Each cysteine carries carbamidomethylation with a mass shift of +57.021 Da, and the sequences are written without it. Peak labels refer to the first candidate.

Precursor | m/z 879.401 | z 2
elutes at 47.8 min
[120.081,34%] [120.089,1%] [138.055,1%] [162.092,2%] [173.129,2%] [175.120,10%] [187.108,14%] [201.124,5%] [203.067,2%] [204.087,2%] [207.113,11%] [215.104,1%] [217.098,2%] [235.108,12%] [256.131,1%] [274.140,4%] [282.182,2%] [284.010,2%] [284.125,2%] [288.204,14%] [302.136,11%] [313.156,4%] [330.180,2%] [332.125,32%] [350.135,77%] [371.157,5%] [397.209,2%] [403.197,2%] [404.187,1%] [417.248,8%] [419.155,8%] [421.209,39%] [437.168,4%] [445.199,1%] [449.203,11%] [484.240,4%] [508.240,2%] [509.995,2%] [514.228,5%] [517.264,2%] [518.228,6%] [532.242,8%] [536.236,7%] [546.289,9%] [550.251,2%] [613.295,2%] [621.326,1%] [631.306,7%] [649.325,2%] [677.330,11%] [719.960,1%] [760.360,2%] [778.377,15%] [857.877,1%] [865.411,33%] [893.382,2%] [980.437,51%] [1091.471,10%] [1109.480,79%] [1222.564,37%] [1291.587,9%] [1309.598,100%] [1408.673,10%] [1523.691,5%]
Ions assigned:
175.120  y1
288.204  y2
417.248  y3
546.289  y4
677.330  y5
865.411  y7
1109.480  y9
1222.564  y10
1309.598  y11
1408.673  y12
1523.691  y13
235.108  b2
350.135  b3
449.203  b4
536.236  b5
649.325  b6
893.382  b8
1091.471  y9-H2O
1291.587  y11-H2O
217.098  b2-H2O
332.125  b3-H2O
518.228  b5-H2O
631.306  b6-H2O
760.360  b7-H2O
207.113  a2
421.209  a4
508.240  a5
621.326  a6
173.129  internal SL-CO
187.108  internal VS
201.124  internal SL
203.067  internal SD
215.104  internal DV
284.125  internal SDV-H2O
302.136  internal SDV
120.081  imm(F)
Call: FSDVSLEDSTMEEIR (99%)
Modifications: none
Molecular formula: C73H116N18O30S
Protein's organism: Homo sapiens

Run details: The sample was sourced from Homo sapiens. Ions fragmented via HCD.